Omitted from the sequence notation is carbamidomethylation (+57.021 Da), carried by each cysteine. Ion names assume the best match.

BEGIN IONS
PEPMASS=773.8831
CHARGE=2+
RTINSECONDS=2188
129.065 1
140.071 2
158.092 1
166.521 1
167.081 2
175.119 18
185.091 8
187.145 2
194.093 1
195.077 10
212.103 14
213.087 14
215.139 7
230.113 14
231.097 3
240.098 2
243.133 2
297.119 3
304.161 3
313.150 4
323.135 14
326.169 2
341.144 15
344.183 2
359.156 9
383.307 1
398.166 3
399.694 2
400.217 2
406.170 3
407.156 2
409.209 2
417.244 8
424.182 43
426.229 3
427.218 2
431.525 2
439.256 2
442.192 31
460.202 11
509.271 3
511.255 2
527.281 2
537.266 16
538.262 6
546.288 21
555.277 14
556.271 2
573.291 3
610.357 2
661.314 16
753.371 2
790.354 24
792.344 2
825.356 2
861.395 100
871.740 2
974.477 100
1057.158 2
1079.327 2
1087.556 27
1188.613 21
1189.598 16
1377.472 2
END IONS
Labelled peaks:
y1-NH3	158.092
y1	175.119
internal TL-CO	187.145
internal TQ-H2O	212.103
b2-H2O	213.087
internal TL	215.139
internal TQ	230.113
b2	231.097
internal EL	243.133
y2	304.161
b3-H2O	341.144
b3	359.156
y3-NH3	400.217
y3	417.244
b4-H2O	442.192
b4	460.202
y4	546.288
b5-H2O	555.277
b5	573.291
y5	661.314
y6	790.354
y7	861.395
y8	974.477
y9	1087.556
y10	1188.613
Best hit: ETQTLIAEDELER
Conf.: almost certain, 99%
Alternatives: nothing close
Modified residues: none; Chemical formula: C64H107N17O27; Mass error: -0.4 ppm; Intensity explained: 73%; Backbone bonds with an ion: 11 of 12; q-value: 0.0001; Measured neutral mass: 1545.752 Da; Order not shown by the fragments: E1-T2

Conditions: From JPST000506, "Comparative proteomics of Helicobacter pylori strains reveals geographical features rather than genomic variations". Recorded for this sample: organism: Helicobacter pylori. Peptides were produced with trypsin as the protease.